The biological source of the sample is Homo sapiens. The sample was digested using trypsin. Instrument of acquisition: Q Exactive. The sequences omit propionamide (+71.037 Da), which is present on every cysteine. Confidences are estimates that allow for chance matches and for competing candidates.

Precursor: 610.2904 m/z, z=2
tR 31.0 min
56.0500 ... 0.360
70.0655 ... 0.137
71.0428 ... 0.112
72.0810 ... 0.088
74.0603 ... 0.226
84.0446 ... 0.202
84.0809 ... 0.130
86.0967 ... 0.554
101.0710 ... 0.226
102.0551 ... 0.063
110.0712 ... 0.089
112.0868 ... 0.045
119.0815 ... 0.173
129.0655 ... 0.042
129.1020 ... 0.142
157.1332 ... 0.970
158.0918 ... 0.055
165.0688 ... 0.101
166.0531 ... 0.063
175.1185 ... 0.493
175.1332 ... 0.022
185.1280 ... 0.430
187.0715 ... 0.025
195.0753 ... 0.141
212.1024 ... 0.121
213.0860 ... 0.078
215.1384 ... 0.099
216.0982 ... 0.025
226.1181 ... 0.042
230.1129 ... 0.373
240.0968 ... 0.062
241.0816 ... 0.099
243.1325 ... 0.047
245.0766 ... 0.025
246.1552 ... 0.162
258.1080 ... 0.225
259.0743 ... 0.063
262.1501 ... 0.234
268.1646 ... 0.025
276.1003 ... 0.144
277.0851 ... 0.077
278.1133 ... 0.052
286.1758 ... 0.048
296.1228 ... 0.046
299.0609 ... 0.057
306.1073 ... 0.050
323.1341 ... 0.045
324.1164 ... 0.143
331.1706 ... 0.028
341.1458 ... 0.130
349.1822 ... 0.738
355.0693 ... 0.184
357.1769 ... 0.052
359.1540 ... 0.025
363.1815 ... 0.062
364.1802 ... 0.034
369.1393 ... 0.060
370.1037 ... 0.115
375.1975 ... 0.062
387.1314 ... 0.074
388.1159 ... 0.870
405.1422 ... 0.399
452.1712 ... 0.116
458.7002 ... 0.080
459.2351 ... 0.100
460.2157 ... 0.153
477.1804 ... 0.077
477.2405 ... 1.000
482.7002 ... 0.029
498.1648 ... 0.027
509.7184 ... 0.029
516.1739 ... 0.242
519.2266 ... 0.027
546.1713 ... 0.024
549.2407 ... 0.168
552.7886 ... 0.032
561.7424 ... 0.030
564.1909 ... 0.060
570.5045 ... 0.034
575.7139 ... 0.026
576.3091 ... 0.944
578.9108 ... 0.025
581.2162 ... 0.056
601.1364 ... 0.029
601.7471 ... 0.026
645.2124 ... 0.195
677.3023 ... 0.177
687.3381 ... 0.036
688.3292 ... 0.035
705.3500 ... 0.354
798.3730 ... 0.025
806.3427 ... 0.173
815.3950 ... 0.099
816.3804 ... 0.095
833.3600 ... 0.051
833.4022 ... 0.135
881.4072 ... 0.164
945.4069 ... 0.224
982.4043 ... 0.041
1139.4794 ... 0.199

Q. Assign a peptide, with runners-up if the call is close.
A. {"AITQEQCEAR": "99%"}

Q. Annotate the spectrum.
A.
175.12	y(1)
246.16	y(2)
375.20	y(3)
549.24	y(4)
677.30	y(5)
806.34	y(6)
185.13	b(2)
286.18	b(3)
158.09	y(1)-NH3
458.70	y(7)-H2O²⁺
509.72	y(8)-NH3²⁺
268.16	b(3)-H2O
157.13	a(2)
341.15	int TQE-H2O
359.15	int TQE
74.06	imm. T
84.04	imm. E-H2O
86.10	imm. L/I
101.07	imm. Q
102.06	imm. E
112.09	imm. R-NH3
Likely co-fragmented peptide: QEMQEVQSSR (2+, m/z 611.28): b(2) 258.11, y(2) 262.15, y(3) 349.18, y(4) 477.24, y(5) 576.31, y(6) 705.35